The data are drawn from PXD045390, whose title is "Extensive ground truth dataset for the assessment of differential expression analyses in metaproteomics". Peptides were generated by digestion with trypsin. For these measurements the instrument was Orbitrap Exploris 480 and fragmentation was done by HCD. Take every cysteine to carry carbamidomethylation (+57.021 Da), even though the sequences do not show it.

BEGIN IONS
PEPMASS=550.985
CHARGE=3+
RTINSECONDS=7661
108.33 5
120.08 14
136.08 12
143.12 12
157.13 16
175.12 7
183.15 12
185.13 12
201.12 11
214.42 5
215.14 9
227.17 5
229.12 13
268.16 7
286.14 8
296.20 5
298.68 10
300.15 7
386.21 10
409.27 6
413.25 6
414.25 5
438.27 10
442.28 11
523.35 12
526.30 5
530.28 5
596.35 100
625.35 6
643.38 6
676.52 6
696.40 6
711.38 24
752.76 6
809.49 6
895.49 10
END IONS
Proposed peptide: LTVTDLLALDPLNPR, secure, 99%
Formula: C74H127N19O23; Intensity explained: 65%; Cleavages seen: 8 of 14; Precursor neutral mass: 1649.933 Da
Ions assigned: 175.12 is y1 | 386.21 is y3 | 596.35 is y5 | 298.68 is y5^2+ | 711.38 is y6 | 895.49 is y8 | 215.14 is b2 | 530.28 is b5 | 643.38 is b6 | 296.20 is b3-H2O | 625.35 is b6-H2O | 809.49 is b8-H2O | 157.13 is LA-CO internal | 185.13 is LA internal | 201.12 is TV internal | 227.17 is LL internal | 229.12 is DL internal | 300.15 is ALD internal